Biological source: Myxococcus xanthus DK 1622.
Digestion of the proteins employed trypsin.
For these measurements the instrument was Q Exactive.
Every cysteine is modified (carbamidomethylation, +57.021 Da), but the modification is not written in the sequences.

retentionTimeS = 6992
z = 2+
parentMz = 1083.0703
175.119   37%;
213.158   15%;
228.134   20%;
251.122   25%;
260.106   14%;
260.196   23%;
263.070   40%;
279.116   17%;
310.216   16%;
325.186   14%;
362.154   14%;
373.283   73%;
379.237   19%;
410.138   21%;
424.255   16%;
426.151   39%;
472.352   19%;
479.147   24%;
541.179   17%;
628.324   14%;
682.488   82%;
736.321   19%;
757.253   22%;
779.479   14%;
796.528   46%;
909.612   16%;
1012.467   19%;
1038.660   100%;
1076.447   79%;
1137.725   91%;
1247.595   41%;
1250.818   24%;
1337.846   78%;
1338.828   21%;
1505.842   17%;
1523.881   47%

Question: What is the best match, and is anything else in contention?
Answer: MFM(ox)DTDASLVEINPLVILK
Estimated probability: 0.95

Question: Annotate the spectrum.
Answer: 213.158 LV internal, 228.134 IN internal, 251.122 a2, 260.196 y2, 263.070 M(ox)D internal, 279.116 b2, 325.186 INP internal, 362.154 b3-CH4SO, 373.283 y3, 410.138 FM(ox)D internal, 424.255 NPLV internal, 426.151 b3, 472.352 y4, 479.147 M(ox)DTD internal, 541.179 b4, 682.488 y6, 757.253 b6, 796.528 y7, 909.612 y8, 1038.660 y9, 1137.725 y10, 1250.818 y11, 1337.846 y12, 1523.881 y14